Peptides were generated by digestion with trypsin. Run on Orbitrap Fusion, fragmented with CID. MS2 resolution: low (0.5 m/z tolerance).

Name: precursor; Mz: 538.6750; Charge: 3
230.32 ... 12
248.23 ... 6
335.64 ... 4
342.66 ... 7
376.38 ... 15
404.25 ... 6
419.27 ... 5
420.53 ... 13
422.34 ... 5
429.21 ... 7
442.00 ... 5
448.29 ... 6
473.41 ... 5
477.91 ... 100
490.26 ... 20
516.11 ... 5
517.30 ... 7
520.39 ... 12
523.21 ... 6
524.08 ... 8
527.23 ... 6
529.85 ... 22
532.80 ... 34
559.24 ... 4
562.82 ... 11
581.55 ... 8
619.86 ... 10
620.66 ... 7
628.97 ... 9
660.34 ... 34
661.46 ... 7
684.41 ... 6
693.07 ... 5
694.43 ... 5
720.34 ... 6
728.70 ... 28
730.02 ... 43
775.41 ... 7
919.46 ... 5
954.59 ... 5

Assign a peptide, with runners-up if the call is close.
[+229.1629]-RLVIQDK[+42.0106]NK[+229.1629], secure

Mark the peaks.
376.38 = y1, 420.53 = b5++, 477.91 = b6++, 490.26 = y2, 532.80 = precursor-H2O+++, 562.82 = b7++, 619.86 = b8++, 660.34 = y3, 661.46 = y3 isotope, 694.43 = b4-NH3, 775.41 = y4, 954.59 = b6

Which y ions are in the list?
y1, y2, y3 and y4.

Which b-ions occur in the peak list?
b5, b6, b7 and b8.

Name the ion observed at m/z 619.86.
m/z 619.86 is due to b8++, that is, the first 8 residues (RLVIQDKN), charge 2+.

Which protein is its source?
Large ribosomal subunit protein uL18 (RPL5, P46777), residues 35 to 43.